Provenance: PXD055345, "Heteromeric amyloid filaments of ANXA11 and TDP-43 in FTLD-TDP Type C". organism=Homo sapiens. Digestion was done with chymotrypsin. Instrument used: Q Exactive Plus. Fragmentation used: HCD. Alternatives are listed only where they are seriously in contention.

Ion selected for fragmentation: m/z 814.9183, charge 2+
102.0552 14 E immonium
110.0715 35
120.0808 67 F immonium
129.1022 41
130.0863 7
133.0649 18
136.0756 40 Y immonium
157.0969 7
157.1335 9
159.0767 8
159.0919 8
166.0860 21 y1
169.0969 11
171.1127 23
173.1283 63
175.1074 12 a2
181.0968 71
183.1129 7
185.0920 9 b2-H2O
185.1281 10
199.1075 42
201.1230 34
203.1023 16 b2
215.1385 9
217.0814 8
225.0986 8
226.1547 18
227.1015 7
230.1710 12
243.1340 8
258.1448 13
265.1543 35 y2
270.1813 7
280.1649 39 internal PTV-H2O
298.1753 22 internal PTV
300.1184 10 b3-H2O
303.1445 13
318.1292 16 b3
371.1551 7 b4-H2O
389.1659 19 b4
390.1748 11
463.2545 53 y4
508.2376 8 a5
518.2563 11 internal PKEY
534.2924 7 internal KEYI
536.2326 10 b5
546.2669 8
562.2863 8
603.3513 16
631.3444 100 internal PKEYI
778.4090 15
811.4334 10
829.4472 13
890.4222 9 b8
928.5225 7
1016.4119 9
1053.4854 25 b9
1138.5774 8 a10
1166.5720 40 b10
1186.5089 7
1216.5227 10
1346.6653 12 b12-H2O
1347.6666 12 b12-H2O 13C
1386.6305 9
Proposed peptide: TTN[Deamidated]AFPKEYIPTVF (fairly high)
Modifications: deamidation on N3 | Calculated monoisotopic mass: 1627.8134 Da | Intensity explained: 50% | Source protein: Rho-related GTP-binding protein RhoG (RHOG, P84095) | Residues: 24-37 | Order taken from the database: P6-E8, P11-T12